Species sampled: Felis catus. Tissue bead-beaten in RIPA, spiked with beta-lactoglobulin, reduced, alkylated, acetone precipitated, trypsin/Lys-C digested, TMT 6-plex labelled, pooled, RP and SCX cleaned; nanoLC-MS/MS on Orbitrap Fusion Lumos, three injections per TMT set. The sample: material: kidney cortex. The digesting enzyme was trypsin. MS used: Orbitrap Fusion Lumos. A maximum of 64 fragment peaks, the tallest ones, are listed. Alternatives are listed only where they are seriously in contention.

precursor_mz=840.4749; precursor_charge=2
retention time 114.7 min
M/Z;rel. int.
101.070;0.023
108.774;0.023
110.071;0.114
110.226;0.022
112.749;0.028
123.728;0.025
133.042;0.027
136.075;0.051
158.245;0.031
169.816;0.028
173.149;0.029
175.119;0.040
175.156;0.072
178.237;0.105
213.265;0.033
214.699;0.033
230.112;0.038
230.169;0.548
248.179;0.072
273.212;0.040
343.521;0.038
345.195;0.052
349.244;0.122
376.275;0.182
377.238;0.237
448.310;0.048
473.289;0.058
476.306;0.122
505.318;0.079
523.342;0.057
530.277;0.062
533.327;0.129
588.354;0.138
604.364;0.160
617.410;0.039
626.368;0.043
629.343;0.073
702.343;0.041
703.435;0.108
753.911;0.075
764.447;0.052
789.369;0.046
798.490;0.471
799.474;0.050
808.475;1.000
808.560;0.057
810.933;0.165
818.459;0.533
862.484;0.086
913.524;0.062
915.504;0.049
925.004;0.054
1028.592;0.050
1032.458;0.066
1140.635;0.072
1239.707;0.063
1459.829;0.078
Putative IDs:
  [+229.1629]-FVGAVDPIM[+15.9949]EK[+229.1629] - secure, 99%
PTMs: a TMT 6/10/11-plex tag on the N-terminus, oxidation on M9 and a TMT 6/10/11-plex tag on K11; Chemical formula: C71[13C]8H128N14[15N]2O21S; Precursor mass error: -1.0 ppm; Explained intensity: 68%; Cleavages seen: 10 of 10; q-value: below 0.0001; Order not fixed by the main ion series: none
Interpreted peaks: 230.169 intact tag; 349.244 a1; 376.275 y1; 377.238 b1; 448.310 a2; 476.306 b2; 505.318 y2; 530.277 y7-17^2; 533.327 b3; 588.354 y3-64; 604.364 b4; 703.435 b5; 798.490 y5-64; 808.475 precursor-64^2; 818.459 b6; 862.484 y5; 915.504 b7; 1028.592 b8; 1239.707 y10-64